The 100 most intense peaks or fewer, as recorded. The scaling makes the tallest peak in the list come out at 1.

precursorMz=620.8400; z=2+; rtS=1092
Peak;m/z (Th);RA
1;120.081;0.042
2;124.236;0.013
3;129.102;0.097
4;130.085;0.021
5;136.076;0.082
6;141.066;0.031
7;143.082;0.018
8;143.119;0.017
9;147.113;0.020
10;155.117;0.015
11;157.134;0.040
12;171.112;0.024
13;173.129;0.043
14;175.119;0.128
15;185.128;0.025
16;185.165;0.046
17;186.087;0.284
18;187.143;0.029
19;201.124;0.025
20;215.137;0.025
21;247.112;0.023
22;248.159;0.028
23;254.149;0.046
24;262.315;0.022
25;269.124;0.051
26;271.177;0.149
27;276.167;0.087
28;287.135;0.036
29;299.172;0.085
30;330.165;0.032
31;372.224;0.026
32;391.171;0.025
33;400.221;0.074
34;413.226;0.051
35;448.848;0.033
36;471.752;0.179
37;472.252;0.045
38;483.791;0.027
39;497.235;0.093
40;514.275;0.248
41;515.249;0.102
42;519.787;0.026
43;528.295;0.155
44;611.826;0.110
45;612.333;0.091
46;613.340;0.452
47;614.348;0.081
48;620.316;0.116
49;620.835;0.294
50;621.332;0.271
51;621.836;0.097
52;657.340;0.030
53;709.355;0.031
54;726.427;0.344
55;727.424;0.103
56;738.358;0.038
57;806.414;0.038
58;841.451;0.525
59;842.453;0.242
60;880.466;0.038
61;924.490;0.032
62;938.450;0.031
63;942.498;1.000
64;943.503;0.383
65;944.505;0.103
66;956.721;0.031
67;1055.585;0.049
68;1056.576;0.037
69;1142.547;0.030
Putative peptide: GGALTDIVTHTR
Estimated confidence: fairly high
Molecular formula: C52H89N17O18
Error: +6.7 ppm
Matched intensity: 84%
Backbone bonds with an ion: 9 of 11
Order not shown by the fragments: G1-A3
Peak annotations:
157.134: internal-AL-CO
173.129: internal-VT-CO
175.119: y1
185.128: internal-AL
186.087: b3
187.143: internal-LT-CO
201.124: internal-VT
215.137: internal-LT
271.177: a4
276.167: y2
299.172: b4
330.165: internal-LTD
372.224: a5
400.221: b5
413.226: y3
471.752: y8++
472.252: y8++ 13C
497.235: b6-H2O
514.275: y4
515.249: b6
519.787: y9-NH3++
528.295: y9++
611.826: precursor-H2O++
612.333: precursor-H2O++ 13C
613.340: y5
614.348: y5 13C
620.835: precursor++
621.332: precursor++ 13C
621.836: precursor++ 13C2
726.427: y6
727.424: y6 13C
841.451: y7
842.453: y7 13C
924.490: y8-H2O
942.498: y8
943.503: y8 13C
944.505: y8 13C2
1055.585: y9

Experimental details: Species of origin: Homo sapiens. Recorded for this sample: run type: fraction series; strain: HEK293; material: cells; fraction: 16. The peptide ions were fragmented by HCD.